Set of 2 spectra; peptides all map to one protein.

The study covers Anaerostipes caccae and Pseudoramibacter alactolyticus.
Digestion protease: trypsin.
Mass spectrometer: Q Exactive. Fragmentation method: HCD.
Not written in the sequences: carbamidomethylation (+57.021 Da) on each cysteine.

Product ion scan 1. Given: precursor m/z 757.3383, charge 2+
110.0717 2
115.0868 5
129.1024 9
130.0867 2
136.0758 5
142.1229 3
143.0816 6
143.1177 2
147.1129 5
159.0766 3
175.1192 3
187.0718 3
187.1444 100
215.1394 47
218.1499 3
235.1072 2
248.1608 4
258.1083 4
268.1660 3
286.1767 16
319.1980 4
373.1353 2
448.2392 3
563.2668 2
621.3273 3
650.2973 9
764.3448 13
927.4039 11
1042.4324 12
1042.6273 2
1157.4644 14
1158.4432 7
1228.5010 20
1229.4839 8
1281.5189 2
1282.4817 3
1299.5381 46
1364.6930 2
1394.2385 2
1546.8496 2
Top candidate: TIAADDYNSDEATK
Assignment confidence: almost certain, 99%
Ion assignments: {"115.09": "int. AA-CO", "129.10": "y1-H2O", "130.09": "y1-NH3", "136.08": "Imm-Y", "143.08": "int. AA", "147.11": "y1", "159.08": "int. AD-CO", "187.07": "int. AD", "187.14": "a2", "215.14": "b2", "248.16": "y2", "258.11": "int. AAD", "268.17": "b3-H2O", "286.18": "b3", "319.20": "y3", "373.14": "int. AADD", "448.24": "y4", "563.27": "y5", "650.30": "y6", "764.34": "y7", "927.40": "y8", "1042.43": "y9", "1157.46": "y10", "1228.50": "y11", "1281.52": "y12-H2O", "1299.54": "y12"}

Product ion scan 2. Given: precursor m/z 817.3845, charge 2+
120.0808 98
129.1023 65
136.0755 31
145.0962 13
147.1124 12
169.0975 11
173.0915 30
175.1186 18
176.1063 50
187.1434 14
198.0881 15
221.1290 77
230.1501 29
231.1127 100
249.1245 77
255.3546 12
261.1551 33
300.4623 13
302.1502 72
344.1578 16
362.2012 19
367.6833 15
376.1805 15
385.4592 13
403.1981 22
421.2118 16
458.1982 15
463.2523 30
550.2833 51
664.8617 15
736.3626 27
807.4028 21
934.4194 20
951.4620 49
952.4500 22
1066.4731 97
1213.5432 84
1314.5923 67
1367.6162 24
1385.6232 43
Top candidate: FTATFDGSAWSTTKN
Assignment confidence: almost certain, 99%
Ion assignments: {"120.08": "Imm-F", "145.10": "int. TA-CO", "173.09": "int. TA", "221.13": "a2", "230.15": "int. TK", "231.11": "b2-H2O", "249.12": "b2", "261.16": "y2", "302.15": "b3-H2O", "362.20": "y3", "403.20": "b4-H2O", "421.21": "b4", "463.25": "y4", "550.28": "y5", "736.36": "y6", "807.40": "y7", "934.42": "y9-NH3", "951.46": "y9", "1066.47": "y10", "1213.54": "y11", "1314.59": "y12", "1367.62": "y13-H2O", "1385.62": "y13"}

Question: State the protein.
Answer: Prepilin-type cleavage/methylation N-terminal domain protein (ANACAC_01298, B0MCK7, Anaerostipes caccae).

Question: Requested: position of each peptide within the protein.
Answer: TIAADDYNSDEATK (67-80), FTATFDGSAWSTTKN (138-152).

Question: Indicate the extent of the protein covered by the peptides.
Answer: 19%, that is 29 of 152 residues.